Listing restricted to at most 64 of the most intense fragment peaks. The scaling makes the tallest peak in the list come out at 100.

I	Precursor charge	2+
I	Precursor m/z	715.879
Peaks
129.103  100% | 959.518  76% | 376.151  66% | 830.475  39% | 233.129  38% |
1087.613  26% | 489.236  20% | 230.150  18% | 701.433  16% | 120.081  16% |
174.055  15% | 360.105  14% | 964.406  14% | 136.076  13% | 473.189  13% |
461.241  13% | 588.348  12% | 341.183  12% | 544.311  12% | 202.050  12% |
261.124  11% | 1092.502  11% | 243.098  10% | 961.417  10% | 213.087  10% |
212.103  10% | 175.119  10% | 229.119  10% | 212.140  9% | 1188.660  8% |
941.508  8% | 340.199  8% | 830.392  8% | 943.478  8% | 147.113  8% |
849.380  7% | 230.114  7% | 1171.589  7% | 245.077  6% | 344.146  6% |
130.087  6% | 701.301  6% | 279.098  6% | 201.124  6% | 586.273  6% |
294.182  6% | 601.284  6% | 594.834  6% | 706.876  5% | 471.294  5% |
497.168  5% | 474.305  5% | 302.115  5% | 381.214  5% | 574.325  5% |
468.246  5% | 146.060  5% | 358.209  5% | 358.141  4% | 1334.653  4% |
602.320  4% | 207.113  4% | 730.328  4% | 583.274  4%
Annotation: none
Candidates, best first: unknown

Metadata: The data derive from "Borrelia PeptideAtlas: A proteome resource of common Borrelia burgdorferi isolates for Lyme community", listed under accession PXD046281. organism=Borreliella burgdorferi. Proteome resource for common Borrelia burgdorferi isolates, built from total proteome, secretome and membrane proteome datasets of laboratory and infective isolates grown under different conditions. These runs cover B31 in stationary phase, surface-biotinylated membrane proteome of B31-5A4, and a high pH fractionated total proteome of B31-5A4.